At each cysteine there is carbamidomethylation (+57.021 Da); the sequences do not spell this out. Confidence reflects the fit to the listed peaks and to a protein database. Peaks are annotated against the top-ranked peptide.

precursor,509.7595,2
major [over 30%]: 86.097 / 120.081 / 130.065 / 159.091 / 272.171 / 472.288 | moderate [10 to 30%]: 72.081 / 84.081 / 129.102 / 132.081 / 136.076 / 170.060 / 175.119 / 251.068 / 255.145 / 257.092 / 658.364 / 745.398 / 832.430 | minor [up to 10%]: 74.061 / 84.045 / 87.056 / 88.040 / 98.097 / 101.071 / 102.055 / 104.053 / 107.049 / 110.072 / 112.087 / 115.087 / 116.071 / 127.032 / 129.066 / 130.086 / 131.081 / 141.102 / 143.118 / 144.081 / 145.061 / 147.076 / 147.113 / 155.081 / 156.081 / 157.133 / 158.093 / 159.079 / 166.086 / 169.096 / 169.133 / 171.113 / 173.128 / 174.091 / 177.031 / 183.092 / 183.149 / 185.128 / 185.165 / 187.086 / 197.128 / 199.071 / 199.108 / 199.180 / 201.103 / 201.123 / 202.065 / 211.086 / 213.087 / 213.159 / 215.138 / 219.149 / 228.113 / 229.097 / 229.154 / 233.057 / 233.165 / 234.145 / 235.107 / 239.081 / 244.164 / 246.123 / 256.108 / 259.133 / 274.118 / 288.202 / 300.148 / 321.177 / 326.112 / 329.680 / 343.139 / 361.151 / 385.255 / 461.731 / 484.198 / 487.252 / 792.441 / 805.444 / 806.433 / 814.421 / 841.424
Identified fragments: imm L/I = 86.097, imm R-NH3 = 112.087, y1-NH3 = 158.093, imm W = 159.091, int SI-CO = 173.128, y1 = 175.119, int SI = 201.123, a2 = 246.123, y2-NH3 = 255.145, b2-H2O = 256.108, y2 = 272.171, b2 = 274.118, y5-NH3^2 = 321.177, b3-H2O = 343.139, b3 = 361.151, y3 = 385.255, y4 = 472.288, y5 = 658.364, y6 = 745.398, y7-H2O = 814.421, y7 = 832.430
Proposed peptide: WSSWSIPR (99%)
Modifications: none
Chemical formula: C48H67N13O12
Monoisotopic mass: 1017.5032 Da
Mass error: +1.2 ppm
Share of listed intensity explained: 48%
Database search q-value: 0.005
Neutral mass: 1017.504 Da

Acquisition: Sample conditions: organism: Heteractis magnifica; material: tentacle tissue. Proteolytic enzyme: trypsin. Note that the data were acquired on Q Exactive with HCD fragmentation.